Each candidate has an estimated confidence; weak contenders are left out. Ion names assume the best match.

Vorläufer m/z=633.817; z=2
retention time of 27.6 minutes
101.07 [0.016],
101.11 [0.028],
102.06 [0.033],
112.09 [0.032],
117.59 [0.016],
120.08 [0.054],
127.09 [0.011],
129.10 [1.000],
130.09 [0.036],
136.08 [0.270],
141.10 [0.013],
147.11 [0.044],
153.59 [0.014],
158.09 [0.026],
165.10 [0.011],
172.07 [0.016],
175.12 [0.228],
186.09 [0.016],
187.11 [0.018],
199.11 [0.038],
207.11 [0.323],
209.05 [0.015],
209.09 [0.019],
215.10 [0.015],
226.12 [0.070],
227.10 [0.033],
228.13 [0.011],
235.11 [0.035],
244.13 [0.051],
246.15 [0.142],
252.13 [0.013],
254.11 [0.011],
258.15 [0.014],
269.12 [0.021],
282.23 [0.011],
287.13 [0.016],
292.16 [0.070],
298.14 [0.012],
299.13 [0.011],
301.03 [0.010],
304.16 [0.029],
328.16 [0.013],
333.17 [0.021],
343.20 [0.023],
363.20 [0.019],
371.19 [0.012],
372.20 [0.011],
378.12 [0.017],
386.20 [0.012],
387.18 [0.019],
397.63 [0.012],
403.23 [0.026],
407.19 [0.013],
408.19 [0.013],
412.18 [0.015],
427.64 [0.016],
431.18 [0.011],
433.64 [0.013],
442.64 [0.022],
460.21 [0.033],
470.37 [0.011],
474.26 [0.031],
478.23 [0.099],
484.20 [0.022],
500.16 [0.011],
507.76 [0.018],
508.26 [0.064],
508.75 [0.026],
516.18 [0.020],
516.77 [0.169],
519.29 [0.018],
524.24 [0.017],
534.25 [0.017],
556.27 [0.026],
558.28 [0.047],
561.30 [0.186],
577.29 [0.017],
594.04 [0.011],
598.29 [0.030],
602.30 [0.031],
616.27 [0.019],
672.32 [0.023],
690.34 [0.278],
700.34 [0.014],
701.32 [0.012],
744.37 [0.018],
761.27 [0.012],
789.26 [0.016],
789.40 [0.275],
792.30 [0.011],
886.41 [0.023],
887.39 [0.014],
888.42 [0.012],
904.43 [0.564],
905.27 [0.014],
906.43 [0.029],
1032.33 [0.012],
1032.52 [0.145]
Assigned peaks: y1 +R = 175.12; y2 +E = 304.16; y3 +V = 403.23; y4 +A = 474.26; y5 +S = 561.30; y6 +E = 690.34; y7 +V = 789.40; y8 +D = 904.43; y9 +K = 1032.52; y9++ = 516.77; y10++ +Y = 598.29; b2 +AY = 235.11; b3 +K = 363.20; b4 +D = 478.23; b5 +V = 577.29; y1-NH3 = 158.09; y2-NH3 = 287.13; y3-NH3 = 386.20; y6-H2O = 672.32; y8-H2O = 886.41; y9-H2O++ = 507.76; y9-NH3++ = 508.26; b4-H2O = 460.21; a2 = 207.11; internal DV-CO = 187.11; internal DV = 215.10; internal KD = 244.13; internal SAV = 258.15; internal YK = 292.16; internal KDV = 343.20; internal VESA = 387.18; internal YKD = 407.19; K immonium = 101.11; E immonium = 102.06; R-NH3 immonium = 112.09; Y immonium = 136.08
Call: AYKDVESAVER, probability 99%
PTMs: none | Elemental formula: C54H87N15O20 | Calculated mass: 1265.6252 Da | Bonds covered: 10 of 10 | Protein match: Uncharacterized protein (NITMOv2_0683, A0A0K2G8D9) | Location: 8-18 | Protein's organism: Nitrospira moscoviensis | Measured neutral mass: 1265.619 Da

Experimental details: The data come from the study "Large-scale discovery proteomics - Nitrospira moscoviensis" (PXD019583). The sample material stems from Nitrospira moscoviensis. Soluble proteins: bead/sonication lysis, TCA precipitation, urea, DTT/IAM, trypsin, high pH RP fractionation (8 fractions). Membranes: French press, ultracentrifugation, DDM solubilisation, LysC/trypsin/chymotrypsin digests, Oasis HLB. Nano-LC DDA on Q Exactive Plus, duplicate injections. The sample: run type: fraction series; strain: M-1; genome: NZ_CP011801.1; material: cells; medium: NOB mineral salts medium with nitrite; setting: membrane bioreactor, steady state; extract: soluble protein fraction, high pH reversed-phase fractionated; fraction: high pH fraction 1. Protein digestion was performed with trypsin.